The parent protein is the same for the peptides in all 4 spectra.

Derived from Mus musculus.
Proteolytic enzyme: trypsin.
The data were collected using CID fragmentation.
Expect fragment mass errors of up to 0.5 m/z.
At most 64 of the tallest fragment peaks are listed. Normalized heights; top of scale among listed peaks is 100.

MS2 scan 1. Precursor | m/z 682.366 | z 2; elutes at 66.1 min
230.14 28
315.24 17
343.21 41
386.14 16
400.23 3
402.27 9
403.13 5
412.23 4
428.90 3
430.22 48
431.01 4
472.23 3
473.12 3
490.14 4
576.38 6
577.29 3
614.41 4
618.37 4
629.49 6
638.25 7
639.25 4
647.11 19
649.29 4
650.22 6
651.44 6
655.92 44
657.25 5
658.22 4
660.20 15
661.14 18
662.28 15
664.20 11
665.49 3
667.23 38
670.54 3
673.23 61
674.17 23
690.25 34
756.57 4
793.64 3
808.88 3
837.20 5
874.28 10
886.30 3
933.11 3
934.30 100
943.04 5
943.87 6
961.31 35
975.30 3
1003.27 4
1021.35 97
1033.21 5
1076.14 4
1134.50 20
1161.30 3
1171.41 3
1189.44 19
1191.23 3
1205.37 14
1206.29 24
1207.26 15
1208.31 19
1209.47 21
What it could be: {"[+229.1629]-LSPYPSSPMR": "very strong"}
Peak assignments:
m/z 490.14: y4+
m/z 674.17: y6+
m/z 837.20: y7+
m/z 934.30: y8+
m/z 1021.35: y9+
m/z 343.21: b1+
m/z 430.22: b2+
m/z 690.25: b4+
m/z 874.28: b6+
m/z 961.31: b7+
m/z 1189.44: b9+
m/z 386.14: y3-NH3+
m/z 473.12: y4-NH3+
m/z 657.25: y6-NH3+
m/z 1003.27: y9-H2O+
m/z 412.23: b2-H2O+
m/z 1171.41: b9-H2O+
m/z 315.24: a1+
m/z 402.27: a2+
m/z 673.23: precursor-H2O++

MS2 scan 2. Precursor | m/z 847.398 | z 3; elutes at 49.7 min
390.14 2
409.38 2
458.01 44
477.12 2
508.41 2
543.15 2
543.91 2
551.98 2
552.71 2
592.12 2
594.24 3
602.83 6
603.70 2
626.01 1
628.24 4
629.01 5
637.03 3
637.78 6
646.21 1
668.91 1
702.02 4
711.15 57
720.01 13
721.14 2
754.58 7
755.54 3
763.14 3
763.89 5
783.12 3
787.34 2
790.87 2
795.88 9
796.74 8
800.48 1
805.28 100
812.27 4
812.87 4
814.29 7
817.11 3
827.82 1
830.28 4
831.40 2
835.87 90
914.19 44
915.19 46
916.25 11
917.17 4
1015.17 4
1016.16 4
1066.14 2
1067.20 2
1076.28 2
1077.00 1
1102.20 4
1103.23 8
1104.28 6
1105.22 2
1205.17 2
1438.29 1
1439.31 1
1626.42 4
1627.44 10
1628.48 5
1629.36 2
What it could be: {"[+229.1629]-NNGSNNSSVTSFSTPPQDSSQR": "very strong"}
Peak assignments:
m/z 477.12: y4+
m/z 592.12: y5+
m/z 720.01: y6+
m/z 817.11: y7+
m/z 914.19: y8+
m/z 1015.17: y9+
m/z 1102.20: y10+
m/z 458.01: b2+
m/z 830.28: b6+
m/z 1103.23: b9+
m/z 763.14: b13++
m/z 1626.42: b14+
m/z 702.02: y6-H2O+
m/z 637.03: b11-H2O++
m/z 805.28: b14-H2O++ or b14-NH3++
m/z 721.14: y6+ isotope
m/z 831.40: b6+ isotope
m/z 1104.28: b9+ isotope

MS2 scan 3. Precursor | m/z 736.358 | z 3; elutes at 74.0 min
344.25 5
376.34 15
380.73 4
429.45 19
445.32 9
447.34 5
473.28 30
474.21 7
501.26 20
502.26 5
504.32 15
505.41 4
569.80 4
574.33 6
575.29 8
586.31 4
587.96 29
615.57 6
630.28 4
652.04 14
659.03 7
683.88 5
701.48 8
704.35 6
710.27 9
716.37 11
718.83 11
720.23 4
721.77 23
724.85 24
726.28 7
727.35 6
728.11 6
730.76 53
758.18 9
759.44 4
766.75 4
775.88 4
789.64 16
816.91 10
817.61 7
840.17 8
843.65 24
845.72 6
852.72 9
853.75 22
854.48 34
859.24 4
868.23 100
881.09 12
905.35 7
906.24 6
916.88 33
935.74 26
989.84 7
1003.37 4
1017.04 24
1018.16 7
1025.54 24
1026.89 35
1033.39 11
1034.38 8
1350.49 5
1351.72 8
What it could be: {"[+229.1629]-NELRDSTEQFQEYYR": "very strong"}
Peak assignments:
m/z 501.26: y3+
m/z 630.28: y4+
m/z 758.18: y5+
m/z 905.35: y6+
m/z 1033.39: y7+
m/z 1350.49: y10+
m/z 868.23: y13++
m/z 344.25: b1+
m/z 473.28: b2+
m/z 586.31: b3+
m/z 429.45: b5++
m/z 587.96: b8++
m/z 652.04: b9++
m/z 789.64: b11++
m/z 853.75: b12++
m/z 935.74: b13++
m/z 1017.04: b14++
m/z 716.37: b10-H2O++
m/z 445.32: a2+
m/z 730.76: precursor-H2O+++
m/z 474.21: b2+ isotope
m/z 502.26: y3+ isotope
m/z 1034.38: y7+ isotope

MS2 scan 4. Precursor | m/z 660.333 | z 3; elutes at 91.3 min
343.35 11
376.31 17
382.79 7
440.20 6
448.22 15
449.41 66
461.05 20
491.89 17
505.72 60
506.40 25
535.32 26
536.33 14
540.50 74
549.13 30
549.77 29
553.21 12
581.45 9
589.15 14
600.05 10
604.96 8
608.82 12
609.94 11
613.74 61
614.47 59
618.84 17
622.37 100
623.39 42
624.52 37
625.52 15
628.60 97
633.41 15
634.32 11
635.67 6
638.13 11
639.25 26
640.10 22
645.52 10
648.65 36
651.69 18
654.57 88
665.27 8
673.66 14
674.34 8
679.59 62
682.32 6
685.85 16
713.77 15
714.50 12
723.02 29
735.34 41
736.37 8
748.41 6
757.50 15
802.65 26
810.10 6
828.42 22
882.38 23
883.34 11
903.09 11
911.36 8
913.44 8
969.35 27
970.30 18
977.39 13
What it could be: {"[+229.1629]-WHTQDLSFLSSSADR": "very strong"}
Peak assignments:
m/z 448.22: y4+
m/z 622.37: y6+
m/z 735.34: y7+
m/z 882.38: y8+
m/z 969.35: y9+
m/z 553.21: b2+
m/z 449.41: b5++
m/z 505.72: b6++
m/z 549.13: b7++
m/z 679.59: b9++
m/z 723.02: b10++
m/z 810.10: b12++
m/z 903.09: b14++
m/z 535.32: y5+ or b2-H2O+
m/z 713.77: y13++ or b10-H2O++
m/z 623.39: y6+ isotope
m/z 736.37: y7+ isotope
m/z 883.34: y8+ isotope
m/z 970.30: y9+ isotope

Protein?
WD repeat-containing protein 47 (Wdr47, Q8CGF6).

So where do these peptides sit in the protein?
LSPYPSSPMR (291-300), NELRDSTEQFQEYYR (418-432), NNGSNNSSVTSFSTPPQDSSQR (510-531), WHTQDLSFLSSSADR (897-911).

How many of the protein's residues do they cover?
7% of the protein: 62 of 920 residues.